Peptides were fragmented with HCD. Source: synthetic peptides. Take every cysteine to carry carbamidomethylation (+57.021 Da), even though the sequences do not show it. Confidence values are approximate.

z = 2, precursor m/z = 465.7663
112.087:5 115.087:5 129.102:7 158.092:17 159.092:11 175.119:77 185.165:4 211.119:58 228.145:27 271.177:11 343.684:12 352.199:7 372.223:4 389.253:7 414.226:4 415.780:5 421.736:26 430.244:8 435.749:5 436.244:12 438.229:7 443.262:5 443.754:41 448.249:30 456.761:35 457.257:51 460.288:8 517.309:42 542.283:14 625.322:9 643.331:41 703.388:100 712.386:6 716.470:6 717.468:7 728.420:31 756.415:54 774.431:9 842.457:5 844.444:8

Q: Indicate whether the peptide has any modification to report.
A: The answer is no.

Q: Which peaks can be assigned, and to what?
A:
y6+	703.39
y1+	175.12
b2-NH3+	211.12
b7+	756.42
precursor-NH3++	457.26
y5+	517.31
b6+	643.33
precursor-H2O++	456.76
a7+	728.42
b2+	228.15
y7-NH3++	421.74
y1-NH3+	158.09
b5+	542.28
y6-NH3++	343.68
immonium W	159.09
y2-NH3+	271.18
b6-H2O+	625.32
y4+	460.29
y7++	430.24
y3+	389.25
y6++	352.20
immonium R-NH3	112.09
y7-NH3+	842.46
y4-NH3+	443.26
y3-NH3+	372.22
b3+	414.23

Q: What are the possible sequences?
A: ARWGATLR
Est. probability: 99%